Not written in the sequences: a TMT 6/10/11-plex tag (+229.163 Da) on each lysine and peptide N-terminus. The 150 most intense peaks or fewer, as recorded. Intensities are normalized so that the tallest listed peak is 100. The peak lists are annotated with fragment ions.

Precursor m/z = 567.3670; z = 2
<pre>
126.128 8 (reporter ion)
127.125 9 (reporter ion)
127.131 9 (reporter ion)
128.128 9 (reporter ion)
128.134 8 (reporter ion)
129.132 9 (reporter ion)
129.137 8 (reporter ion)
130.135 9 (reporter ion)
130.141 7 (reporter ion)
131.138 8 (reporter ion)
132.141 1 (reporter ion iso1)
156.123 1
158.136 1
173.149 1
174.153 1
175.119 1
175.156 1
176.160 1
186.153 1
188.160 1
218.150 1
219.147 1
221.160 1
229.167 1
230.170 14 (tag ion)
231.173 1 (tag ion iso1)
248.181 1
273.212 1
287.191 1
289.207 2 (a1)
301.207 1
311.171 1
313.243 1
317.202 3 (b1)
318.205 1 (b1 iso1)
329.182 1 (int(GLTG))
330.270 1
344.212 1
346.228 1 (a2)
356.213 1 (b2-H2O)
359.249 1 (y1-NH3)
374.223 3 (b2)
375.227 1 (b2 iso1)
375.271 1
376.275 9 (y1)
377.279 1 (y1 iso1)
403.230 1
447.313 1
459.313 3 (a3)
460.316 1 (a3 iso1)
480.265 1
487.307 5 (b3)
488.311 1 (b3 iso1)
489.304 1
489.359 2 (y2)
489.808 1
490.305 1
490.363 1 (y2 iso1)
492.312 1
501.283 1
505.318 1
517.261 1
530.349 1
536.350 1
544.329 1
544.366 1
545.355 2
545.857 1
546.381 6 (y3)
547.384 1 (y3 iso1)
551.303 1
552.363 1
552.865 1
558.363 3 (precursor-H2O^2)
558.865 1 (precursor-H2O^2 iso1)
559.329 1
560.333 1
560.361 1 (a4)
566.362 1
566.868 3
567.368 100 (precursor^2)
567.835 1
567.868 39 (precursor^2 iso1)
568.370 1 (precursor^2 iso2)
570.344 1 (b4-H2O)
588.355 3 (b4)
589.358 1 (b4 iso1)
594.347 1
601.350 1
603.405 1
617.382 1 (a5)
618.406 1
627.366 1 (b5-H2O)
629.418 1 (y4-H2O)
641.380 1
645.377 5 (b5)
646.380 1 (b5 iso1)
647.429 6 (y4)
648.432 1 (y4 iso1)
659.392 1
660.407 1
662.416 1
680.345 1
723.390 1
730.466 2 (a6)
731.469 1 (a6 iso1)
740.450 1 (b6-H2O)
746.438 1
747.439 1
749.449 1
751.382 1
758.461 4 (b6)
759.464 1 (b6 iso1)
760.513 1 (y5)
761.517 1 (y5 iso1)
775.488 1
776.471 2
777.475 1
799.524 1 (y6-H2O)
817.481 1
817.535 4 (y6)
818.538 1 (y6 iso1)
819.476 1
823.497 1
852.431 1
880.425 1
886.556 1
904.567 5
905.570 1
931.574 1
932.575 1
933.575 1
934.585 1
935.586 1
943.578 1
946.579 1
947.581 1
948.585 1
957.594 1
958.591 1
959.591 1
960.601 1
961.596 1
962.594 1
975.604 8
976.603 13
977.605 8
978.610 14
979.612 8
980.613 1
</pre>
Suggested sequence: SGLTGIK
Match probability: 0.99
Next best: none
Theoretical neutral mass: 1132.7222 Da
Mass error: -2.4 ppm
Explained intensity: 77%
Source protein: Brahma associated protein 155 kDa (mor, Q9VF03)
Organism: Drosophila melanogaster
Order not shown by the fragments: none

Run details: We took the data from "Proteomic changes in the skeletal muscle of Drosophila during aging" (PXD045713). Source species: Drosophila melanogaster. The sample: run type: fraction series; strain: w1118; material: thorax (skeletal muscle), male; mixed conditions: age 1 week and 8 weeks; fraction: 3. enzyme=trypsin. Spectra were acquired by HCD fragmentation; the instrument was Orbitrap Fusion.